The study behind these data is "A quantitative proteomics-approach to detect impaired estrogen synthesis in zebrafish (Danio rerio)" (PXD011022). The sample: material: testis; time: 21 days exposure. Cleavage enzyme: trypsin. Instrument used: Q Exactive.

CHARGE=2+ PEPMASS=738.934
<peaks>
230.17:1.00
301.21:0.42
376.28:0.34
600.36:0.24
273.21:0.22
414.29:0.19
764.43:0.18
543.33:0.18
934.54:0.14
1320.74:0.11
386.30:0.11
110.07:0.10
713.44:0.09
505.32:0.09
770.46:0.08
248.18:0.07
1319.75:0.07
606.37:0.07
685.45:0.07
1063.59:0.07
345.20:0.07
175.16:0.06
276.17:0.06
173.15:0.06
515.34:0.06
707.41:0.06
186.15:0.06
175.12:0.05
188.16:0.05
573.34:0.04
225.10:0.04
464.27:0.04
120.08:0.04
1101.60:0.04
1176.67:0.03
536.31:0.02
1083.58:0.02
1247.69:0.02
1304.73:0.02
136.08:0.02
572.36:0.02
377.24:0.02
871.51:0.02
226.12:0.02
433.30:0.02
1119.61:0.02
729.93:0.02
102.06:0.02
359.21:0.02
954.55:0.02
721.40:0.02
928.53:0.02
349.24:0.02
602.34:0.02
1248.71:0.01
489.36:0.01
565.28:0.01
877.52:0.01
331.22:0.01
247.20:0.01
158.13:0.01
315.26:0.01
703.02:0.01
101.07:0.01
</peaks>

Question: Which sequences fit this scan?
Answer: [TMT6plex]-AIEGIGTTEK[TMT6plex]
Estimated confidence: 99%
Other possibilities: -

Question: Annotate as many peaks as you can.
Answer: immonium E 102.06, intact tag 230.17, a1 273.21, b1 301.21, y1 376.28, a2 386.30, b2 414.29, y2 505.32, a3 515.34, b3 543.33, a4 572.36, b4 600.36, y3 606.37, a5 685.45, y4 707.41, b5 713.44, p-H2O(2+) 729.93, y5 764.43, b6 770.46, b7 871.51, y6 877.52, y7 934.54, b8-H2O 954.55, y8 1063.59, b9-H2O 1083.58, b9 1101.60, y9 1176.67

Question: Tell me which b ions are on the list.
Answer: b1, b2, b3, b4, b5, b6, b7 and b9.